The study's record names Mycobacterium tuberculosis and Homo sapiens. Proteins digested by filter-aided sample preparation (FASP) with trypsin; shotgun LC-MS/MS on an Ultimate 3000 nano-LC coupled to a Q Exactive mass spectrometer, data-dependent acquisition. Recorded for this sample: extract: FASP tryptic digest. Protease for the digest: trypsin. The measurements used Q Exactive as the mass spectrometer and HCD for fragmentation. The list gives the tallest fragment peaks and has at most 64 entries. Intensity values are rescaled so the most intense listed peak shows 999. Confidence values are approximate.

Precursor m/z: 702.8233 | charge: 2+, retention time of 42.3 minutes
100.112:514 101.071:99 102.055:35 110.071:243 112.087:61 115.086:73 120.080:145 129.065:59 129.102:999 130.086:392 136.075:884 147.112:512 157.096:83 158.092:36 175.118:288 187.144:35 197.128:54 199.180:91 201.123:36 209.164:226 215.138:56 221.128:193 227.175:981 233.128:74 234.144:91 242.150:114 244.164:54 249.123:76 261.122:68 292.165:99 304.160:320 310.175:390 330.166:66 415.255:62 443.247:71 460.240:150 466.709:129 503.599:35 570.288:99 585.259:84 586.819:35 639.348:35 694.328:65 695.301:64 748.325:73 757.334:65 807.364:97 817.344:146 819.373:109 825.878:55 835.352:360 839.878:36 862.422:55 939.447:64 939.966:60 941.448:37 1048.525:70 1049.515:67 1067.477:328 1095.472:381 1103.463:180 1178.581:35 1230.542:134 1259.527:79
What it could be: {"SPERDYSPYYK": "99%"}
Calculated mass: 1403.6357 Da
Mass error: -2.6 ppm
Share of listed intensity explained: 48%
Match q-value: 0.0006
Protein: Keratin, type I cytoskeletal 13 (KRT13, P13646)
Protein positions: 147-157
Organism: Homo sapiens
Residues the ladder does not order: S1-D5
Explained peaks:
* 102.055 = immonium E
* 112.087 = immonium R-NH3
* 129.102 = y(1)-H2O
* 130.086 = y(1)-NH3
* 136.075 = immonium Y
* 147.112 = y(1)
* 157.096 = a(2)
* 292.165 = y(2)-H2O
* 310.175 = y(2)
* 466.709 = b(8)++
* 570.288 = y(4)
* 585.259 = b(5)
* 748.325 = b(6)
* 807.364 = a(7)
* 817.344 = b(7)-H2O
* 835.352 = b(7)
* 1067.477 = a(9)
* 1095.472 = b(9)